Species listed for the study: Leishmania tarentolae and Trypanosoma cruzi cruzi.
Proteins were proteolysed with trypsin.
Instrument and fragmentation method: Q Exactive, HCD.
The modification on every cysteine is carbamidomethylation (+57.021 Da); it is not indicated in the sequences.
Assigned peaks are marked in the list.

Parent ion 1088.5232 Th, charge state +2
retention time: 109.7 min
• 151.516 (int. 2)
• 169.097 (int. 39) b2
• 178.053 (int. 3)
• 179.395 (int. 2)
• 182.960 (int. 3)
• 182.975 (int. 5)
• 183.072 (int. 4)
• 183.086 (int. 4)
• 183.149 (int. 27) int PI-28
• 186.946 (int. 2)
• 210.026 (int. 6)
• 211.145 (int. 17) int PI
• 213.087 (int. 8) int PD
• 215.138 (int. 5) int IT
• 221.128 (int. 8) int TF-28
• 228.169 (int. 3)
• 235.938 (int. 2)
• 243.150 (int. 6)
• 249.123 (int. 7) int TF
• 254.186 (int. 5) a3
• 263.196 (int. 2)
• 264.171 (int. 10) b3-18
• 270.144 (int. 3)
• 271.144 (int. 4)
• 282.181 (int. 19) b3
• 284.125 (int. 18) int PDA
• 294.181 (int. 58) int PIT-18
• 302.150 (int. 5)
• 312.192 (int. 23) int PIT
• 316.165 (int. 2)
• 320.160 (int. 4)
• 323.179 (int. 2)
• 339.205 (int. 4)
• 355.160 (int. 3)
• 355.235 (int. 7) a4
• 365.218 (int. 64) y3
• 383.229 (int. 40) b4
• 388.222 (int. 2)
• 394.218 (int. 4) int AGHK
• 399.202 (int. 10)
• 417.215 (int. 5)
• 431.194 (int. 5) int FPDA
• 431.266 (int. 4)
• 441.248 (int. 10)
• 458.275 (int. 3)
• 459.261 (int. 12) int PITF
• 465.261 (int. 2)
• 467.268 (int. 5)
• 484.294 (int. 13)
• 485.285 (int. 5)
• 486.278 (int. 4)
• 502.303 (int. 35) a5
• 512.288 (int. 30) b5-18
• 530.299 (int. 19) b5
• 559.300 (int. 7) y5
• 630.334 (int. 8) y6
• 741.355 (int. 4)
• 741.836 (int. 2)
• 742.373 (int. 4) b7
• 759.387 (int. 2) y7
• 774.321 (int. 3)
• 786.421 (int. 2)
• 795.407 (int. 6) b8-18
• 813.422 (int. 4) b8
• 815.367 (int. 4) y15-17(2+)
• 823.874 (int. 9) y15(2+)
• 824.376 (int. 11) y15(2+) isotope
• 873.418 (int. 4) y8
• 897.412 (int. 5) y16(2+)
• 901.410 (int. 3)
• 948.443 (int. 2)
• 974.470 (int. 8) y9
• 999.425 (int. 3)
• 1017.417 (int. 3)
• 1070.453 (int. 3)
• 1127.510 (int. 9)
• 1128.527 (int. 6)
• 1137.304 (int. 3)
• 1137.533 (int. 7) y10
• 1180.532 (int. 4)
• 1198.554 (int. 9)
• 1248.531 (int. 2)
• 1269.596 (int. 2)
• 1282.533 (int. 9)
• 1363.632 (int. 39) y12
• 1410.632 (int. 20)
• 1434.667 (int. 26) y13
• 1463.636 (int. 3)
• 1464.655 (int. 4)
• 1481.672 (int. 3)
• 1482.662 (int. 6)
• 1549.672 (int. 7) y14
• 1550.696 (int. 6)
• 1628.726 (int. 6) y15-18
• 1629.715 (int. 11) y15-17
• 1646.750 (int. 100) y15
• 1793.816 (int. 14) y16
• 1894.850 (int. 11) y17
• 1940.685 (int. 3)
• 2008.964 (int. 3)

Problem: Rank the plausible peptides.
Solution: APITFPDAPEYTNEAGHKAF
Match confidence: 98%

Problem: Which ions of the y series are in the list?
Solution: y3, y5, y6, y7, y8, y9, y10, y12, y13, y14, y15, y16 and y17.

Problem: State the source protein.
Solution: Mitochondrial RNA binding complex 1 subunit (LtaPh_2119400, A0A640KLW5, Leishmania tarentolae), residues 321 to 340.

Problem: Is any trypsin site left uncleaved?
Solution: n = 1; after K18.